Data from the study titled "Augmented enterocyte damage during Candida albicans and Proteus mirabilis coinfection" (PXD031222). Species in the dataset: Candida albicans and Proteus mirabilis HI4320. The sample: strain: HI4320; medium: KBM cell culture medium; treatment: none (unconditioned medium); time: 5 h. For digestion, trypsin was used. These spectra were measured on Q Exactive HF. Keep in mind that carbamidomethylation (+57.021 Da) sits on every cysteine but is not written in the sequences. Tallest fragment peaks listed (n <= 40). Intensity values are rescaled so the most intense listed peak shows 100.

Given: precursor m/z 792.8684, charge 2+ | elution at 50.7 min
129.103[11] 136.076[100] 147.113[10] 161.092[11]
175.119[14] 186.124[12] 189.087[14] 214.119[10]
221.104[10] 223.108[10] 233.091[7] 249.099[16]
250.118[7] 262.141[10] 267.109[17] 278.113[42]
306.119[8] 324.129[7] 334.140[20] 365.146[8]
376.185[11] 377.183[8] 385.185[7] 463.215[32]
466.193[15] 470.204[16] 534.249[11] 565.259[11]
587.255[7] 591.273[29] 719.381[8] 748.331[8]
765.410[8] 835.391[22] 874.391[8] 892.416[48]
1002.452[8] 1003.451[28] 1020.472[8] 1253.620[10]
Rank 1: TSYNVQGPFGASNDK (secure, 99%)
Modified residues: none
Calculated monoisotopic mass: 1583.7216 Da
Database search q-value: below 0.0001
Protein match: Lipoprotein (PMI0112, B4EU50)
Position in protein: 147-161
Protein's organism: Proteus mirabilis
Neutral mass: 1583.722 Da
Residues the ladder does not order: T1-S2, Y3-N4, P8-F9
Interpreted peaks: 136.08 [immonium Y]; 892.42 [y9]; 278.11 [int(YN)]; 463.22 [y4]; 591.27 [y6]; 1003.45 [y10-NH3]; 835.39 [y8]; 334.14 [b3-H2O]; 466.19 [b4]; 189.09 [b2]; 186.12 [int(NV-CO)]; 161.09 [a2]; 534.25 [y5]; 565.26 [b5]; 129.10 [y1-H2O]; 376.19 [y3]; 262.14 [y2]; 214.12 [int(NV)]; 147.11 [y1]; 1020.47 [y10]; 365.15 [int(SYN)]; 377.18 [int(YNV)]; 1002.45 [y10-H2O]; 250.12 [int(YN-CO)]